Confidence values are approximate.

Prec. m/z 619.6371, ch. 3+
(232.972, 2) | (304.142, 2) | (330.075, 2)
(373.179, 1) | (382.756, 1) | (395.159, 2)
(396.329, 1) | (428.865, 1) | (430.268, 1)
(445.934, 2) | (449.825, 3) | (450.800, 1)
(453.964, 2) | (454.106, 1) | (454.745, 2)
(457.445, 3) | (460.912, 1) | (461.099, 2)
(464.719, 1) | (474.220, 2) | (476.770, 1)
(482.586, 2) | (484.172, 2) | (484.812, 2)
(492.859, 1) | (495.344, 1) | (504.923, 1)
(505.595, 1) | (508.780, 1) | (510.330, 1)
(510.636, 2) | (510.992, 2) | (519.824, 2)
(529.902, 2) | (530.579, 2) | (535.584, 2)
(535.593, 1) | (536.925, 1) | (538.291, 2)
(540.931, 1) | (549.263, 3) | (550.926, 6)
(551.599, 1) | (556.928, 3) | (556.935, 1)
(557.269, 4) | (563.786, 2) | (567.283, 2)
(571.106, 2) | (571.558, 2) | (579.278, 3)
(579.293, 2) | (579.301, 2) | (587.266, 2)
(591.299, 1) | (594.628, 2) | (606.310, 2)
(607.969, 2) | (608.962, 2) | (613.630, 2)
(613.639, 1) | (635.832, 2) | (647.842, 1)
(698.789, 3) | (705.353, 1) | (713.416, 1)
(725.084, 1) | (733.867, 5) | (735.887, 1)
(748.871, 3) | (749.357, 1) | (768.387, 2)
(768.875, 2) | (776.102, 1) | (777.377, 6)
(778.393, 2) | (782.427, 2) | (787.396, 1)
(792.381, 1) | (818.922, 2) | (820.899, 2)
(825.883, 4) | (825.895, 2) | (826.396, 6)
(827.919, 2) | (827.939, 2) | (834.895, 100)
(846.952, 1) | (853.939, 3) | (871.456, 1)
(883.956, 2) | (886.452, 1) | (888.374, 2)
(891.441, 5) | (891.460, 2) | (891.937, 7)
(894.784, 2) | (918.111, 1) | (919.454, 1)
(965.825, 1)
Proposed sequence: DSGEVREDLRLPEGDLG
Confidence: almost certain
Lower-ranked matches: -
Modifications: none; Chemical formula: C76H125N23O31; Precursor mass error: -0.9 ppm; Matched intensity: 51%; Source protein: Eukaryotic translation initiation factor 5A-1 (Eif5a, P63242); Organism: Mus musculus; Observed mass: 1855.889 Da
Marked peaks:
587.266: y6
827.919: y15 2+
871.456: y16 2+
888.374: b8
579.278: b10 2+
635.832: b11 2+
748.871: b13 2+
777.377: b14 2+
834.895: b15 2+
891.441: b16 2+
818.922: y15-H2O 2+
768.387: b14-H2O 2+
768.875: b14-NH3 2+
825.895: b15-H2O 2+
826.396: b15-NH3 2+
613.630: precursor-H2O 3+
891.937: b16 2+ isotope

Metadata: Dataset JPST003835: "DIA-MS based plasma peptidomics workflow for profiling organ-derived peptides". Taxonomy: Mus musculus. Experimental condition: material: pancreas; extract: endogenous peptide extract. The peptides were measured without protease digestion. Spectrometer: timsTOF HT.